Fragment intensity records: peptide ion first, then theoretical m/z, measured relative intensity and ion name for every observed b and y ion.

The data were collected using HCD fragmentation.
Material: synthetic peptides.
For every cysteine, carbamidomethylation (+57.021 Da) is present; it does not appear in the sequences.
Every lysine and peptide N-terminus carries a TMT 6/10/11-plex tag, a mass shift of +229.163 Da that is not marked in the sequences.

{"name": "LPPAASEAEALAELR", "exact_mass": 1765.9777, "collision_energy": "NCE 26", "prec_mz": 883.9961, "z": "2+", "data": [[712.873, 100, "y14++"], [343.254, 64, "b1+"], [1424.738, 22, "y14+"], [288.203, 6, "y2+"], [440.307, 3, "b2+"], [672.404, 3, "y6+"], [175.119, 2, "y1+"], [664.346, 2, "y13++"], [872.484, 2, "y8+"], [1327.685, 2, "y13+"], [895.509, 1, "b7+"], [1095.588, 1, "b9+"], [1479.789, 1, "b13+"]]}

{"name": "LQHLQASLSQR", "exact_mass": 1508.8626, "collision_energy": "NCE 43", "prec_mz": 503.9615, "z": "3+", "data": [[471.313, 100, "b2+"], [343.254, 36, "b1+"], [608.372, 31, "b3+"], [661.363, 22, "y6+"], [304.690, 19, "b3++"], [175.119, 17, "y1+"], [789.421, 16, "y7+"], [590.326, 13, "y5+"], [390.210, 8, "y3+"], [425.261, 6, "b5++"], [503.294, 5, "y4+"], [902.505, 5, "y8+"], [303.178, 3, "y2+"], [361.232, 3, "b4++"], [721.456, 3, "b4+"], [460.779, 1, "b6++"]]}

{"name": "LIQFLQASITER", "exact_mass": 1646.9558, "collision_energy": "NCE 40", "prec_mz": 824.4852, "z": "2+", "data": [[343.254, 100, "b1+"], [175.119, 54, "y1+"], [456.338, 44, "b2+"], [731.465, 41, "b4+"], [584.397, 40, "b3+"], [1305.716, 33, "y11+"], [1192.632, 31, "y10+"], [844.549, 30, "b5+"], [1064.573, 22, "y9+"], [676.362, 15, "y6+"], [917.505, 15, "y8+"], [972.608, 15, "b6+"], [804.421, 11, "y7+"], [1043.645, 9, "b7+"], [1130.677, 9, "b8+"], [405.209, 8, "y3+"], [605.325, 8, "y5+"], [304.162, 7, "y2+"], [1473.851, 4, "b11+"]]}